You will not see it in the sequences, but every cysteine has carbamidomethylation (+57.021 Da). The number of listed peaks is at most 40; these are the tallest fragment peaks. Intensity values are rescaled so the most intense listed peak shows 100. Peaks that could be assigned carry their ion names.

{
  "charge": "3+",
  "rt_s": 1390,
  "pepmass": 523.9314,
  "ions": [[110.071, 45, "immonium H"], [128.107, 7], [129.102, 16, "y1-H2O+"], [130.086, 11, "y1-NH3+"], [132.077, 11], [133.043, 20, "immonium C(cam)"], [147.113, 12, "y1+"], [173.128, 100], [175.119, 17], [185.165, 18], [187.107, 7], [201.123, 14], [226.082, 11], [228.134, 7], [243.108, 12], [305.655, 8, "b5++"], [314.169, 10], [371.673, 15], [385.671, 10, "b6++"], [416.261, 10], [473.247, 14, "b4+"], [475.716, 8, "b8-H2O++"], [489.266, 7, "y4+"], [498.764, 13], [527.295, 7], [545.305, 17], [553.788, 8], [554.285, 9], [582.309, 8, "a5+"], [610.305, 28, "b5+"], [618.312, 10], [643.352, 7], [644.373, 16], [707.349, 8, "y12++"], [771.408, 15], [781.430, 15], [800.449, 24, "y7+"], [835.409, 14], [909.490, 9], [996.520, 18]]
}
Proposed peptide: RNTTHCPTINLDK
Conf.: near certain, 99%
PTMs: only the fixed ones | Mass error: -0.4 ppm | Share of listed intensity explained: 36% | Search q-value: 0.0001
Looks chimeric with: SINQQSGAHVELQR (3+, m/z 522.94): 175.119 (y1+), 201.123 (b2+), 416.261 (y3+), 545.305 (y4+), 644.373 (y5+), 781.430 (y6+), 909.490 (y8+), 996.520 (y9+)

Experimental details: Source species: Sparus aurata. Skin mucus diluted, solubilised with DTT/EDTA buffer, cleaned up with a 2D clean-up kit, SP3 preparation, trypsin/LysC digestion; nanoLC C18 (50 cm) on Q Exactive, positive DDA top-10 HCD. Digestion enzyme: trypsin. Run on Q Exactive.